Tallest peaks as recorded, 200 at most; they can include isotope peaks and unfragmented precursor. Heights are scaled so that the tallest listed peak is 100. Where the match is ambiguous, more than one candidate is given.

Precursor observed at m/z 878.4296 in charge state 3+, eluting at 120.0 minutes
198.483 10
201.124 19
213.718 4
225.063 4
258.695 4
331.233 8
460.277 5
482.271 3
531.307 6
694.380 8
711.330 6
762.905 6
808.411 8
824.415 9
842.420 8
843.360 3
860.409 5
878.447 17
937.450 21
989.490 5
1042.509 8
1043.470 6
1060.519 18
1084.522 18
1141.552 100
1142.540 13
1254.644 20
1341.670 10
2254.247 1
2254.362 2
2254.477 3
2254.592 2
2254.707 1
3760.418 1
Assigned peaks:
ion	m/z
y3 +ALK	331.233
y4 +E	460.277
y5 +A	531.307
y6 +Y	694.380
y7 +N	808.411
y8 +E	937.450
y9 +F	1084.522
y10 +G	1141.552
y11 +L	1254.644
y12 +S	1341.670
b2 +TV	201.124
b8	842.420
b9 +F	989.490
b10 +A	1060.519
b7-H2O	711.330
b8-H2O	824.415
b10-H2O	1042.509
Candidate peptides:
1. TVNGEDILFAMTSLGFENYAEALK: 99%
Elemental formula: C118H181N27O39S
Share of listed intensity explained: 77%
Bonds covered: 14 of 23
Protein: Transcription factor CBF/NF-Y/archaeal histone domain-containing protein (SMACR_04862, A0A8S8ZU11)
Order not fixed by the main ion series: T1-V2, N3-L8, M11-T12, A22-K24

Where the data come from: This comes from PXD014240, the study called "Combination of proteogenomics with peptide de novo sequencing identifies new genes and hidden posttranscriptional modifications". The origin of the sample is Sordaria macrospora. Sample details: strain: R19027 (wild type); genotype: wild type; genome: PRJNA391581; material: mycelium; time: 7 days; medium: BMM liquid medium; method: trypsin digestion, pH 8. Proteolysis: trypsin.